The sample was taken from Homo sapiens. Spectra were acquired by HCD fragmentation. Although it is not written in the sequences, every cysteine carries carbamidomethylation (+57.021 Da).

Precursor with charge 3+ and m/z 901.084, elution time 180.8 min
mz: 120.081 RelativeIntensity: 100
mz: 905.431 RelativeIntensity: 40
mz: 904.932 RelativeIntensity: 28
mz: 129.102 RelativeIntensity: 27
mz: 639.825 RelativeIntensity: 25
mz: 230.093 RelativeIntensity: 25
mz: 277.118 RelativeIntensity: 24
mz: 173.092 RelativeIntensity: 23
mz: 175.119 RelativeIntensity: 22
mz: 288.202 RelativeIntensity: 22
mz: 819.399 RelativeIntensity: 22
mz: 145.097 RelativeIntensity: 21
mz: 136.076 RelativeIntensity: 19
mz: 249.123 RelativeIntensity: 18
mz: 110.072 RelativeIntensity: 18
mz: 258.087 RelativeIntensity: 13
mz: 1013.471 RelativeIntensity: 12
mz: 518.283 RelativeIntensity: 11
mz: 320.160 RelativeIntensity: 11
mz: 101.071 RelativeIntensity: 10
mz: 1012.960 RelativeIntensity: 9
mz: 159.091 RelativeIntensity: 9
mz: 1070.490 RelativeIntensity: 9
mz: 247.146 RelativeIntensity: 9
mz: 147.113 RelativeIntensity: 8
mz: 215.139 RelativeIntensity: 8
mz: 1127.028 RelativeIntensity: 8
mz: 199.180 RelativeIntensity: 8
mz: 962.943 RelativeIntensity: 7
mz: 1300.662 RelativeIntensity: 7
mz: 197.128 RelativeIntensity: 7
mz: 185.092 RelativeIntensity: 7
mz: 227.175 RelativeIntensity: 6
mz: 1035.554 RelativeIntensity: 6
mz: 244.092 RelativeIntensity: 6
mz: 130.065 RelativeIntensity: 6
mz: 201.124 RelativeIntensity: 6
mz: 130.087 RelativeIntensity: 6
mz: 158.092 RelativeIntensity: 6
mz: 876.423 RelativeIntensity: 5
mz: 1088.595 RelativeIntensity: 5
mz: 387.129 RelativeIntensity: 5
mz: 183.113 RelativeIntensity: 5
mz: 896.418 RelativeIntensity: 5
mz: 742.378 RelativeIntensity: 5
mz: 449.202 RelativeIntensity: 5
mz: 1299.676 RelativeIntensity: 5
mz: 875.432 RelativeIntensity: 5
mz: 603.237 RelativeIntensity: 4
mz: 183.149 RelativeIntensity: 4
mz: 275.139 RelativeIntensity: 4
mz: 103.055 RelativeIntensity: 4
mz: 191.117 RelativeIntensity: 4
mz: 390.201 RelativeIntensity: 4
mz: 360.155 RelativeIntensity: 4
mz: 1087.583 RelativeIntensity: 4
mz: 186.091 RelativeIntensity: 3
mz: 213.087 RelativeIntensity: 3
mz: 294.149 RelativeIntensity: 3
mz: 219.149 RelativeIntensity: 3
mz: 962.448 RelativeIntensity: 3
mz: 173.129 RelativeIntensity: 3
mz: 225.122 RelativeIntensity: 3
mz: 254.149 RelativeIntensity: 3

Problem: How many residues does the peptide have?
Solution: Length: 23 residues.

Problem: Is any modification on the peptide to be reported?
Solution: Nope.

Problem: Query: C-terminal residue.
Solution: Arginine, written R.

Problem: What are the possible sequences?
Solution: {"TAFELDTDGNPFDQDIYGREELR": 0.99}

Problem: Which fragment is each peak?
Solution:
imm(Q): 101.071
imm(F): 120.081
imm(Y): 136.076
a2: 145.097
y1-NH3: 158.092
b2: 173.092
y1: 175.119
internal DQ: 244.092
internal FE-CO: 249.123
internal FE: 277.118
y2: 288.202
b3: 320.160
internal PFD: 360.155
internal FEL: 390.201
b4: 449.202
y8++: 518.283
internal PFDQD: 603.237
y10++: 639.825
y6-NH3: 742.378
y13++: 819.399
y14++: 876.423
y15-NH3++: 896.418
y15++: 904.932
y15++ 13C: 905.431
y16++: 962.448
y17++: 1012.960
y17++ 13C: 1013.471
y8: 1035.554
y18++: 1070.490
y19++: 1127.028

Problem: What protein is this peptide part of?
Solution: Serpin H1 (SERPINH1, P50454), residues 355 to 377.

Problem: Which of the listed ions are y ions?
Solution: y1, y2, y8, y10, y13, y14, y15, y16, y17, y18 and y19.

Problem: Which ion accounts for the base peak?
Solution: The peak at m/z 120.081 comes from imm(F), that is, the immonium ion of phenylalanine.